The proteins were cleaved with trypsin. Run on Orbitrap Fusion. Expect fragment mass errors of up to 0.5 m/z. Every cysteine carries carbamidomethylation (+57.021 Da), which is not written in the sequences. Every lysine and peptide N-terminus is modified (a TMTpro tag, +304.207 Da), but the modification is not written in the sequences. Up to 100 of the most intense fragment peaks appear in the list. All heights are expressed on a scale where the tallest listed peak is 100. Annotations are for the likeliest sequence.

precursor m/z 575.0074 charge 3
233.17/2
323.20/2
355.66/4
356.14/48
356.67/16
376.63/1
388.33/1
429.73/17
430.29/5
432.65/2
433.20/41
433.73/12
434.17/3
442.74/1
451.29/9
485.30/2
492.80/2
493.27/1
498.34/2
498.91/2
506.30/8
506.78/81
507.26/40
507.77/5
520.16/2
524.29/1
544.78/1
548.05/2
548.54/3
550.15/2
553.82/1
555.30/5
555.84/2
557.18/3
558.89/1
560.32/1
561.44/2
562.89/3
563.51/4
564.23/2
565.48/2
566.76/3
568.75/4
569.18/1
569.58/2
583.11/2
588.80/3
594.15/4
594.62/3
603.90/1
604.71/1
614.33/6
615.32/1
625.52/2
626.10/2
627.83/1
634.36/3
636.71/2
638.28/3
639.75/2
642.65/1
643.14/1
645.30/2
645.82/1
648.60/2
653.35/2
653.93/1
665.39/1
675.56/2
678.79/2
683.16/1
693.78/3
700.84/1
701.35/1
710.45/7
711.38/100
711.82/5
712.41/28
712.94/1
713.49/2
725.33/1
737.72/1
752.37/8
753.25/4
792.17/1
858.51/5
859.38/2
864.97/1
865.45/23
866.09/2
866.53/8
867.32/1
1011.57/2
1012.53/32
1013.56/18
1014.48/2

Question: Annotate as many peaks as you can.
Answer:
  451.29 y1
  614.33 y2
  711.38 y3
  356.14 y3²⁺
  858.51 y4
  429.73 y4²⁺
  638.28 b3
  752.37 b4
  865.45 b5
  433.20 b5²⁺
  1012.53 b6
  506.78 b6²⁺
  555.30 b7²⁺
  615.32 y2+i
  753.25 b4+i
  859.38 y4+i
  1013.56 b6+i

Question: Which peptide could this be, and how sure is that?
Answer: YVANIFPYK (confident, 98%)

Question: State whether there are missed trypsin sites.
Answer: Zero missed sites.

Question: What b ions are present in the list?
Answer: b3, b4, b5, b6 and b7.

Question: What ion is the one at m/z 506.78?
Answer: m/z: 506.78 | Ion: b6²⁺ | Description: the first 6 residues (YVANIF), charge 2+

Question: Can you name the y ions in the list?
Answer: y1, y2, y3 and y4.